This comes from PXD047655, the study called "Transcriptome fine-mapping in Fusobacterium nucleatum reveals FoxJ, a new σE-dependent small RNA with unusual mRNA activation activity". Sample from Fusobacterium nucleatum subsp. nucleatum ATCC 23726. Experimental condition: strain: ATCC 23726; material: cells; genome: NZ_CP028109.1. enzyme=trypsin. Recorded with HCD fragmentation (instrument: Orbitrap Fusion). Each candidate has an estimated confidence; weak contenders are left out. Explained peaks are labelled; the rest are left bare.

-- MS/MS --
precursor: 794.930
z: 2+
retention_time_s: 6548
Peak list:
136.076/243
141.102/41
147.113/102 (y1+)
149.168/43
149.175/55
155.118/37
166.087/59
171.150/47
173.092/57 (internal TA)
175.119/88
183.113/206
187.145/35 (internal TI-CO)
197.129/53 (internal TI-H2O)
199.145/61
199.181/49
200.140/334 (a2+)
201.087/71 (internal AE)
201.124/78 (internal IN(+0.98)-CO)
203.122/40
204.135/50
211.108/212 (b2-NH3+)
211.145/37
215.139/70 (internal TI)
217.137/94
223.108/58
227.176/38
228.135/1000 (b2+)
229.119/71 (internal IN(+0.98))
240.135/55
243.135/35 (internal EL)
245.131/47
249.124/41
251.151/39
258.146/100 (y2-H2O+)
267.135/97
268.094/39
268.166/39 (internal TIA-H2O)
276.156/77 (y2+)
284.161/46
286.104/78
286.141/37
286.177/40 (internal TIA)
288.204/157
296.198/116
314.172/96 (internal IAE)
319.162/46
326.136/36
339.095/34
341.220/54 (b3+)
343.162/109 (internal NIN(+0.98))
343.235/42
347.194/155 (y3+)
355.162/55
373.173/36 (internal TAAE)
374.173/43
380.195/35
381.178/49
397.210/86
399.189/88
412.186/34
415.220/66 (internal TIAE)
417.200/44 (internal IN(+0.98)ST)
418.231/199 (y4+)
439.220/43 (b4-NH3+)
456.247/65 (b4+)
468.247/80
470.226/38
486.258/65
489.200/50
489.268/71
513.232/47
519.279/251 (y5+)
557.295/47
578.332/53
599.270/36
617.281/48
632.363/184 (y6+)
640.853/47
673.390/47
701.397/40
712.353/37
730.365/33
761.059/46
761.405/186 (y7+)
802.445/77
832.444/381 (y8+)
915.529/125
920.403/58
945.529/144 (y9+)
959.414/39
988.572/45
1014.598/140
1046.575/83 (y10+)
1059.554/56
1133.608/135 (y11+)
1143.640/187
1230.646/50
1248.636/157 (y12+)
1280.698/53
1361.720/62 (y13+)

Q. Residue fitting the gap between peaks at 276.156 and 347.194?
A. The peaks are 71.038 apart, matching alanine (A) with residue mass 71.037.

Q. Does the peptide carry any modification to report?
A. Yes, it is modified: deamidation on N4.

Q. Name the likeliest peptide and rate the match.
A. ININ(+0.98)STIAELTAAEK
Match confidence: 99%
Not ruled out: -

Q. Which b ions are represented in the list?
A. b2, b3 and b4.

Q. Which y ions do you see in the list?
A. y1, y2, y3, y4, y5, y6, y7, y8, y9, y10, y11, y12 and y13.

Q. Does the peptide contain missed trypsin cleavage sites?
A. Zero.

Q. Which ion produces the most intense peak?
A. Identity of m/z 228.135: b2+ - the first 2 residues (IN), charge 1+.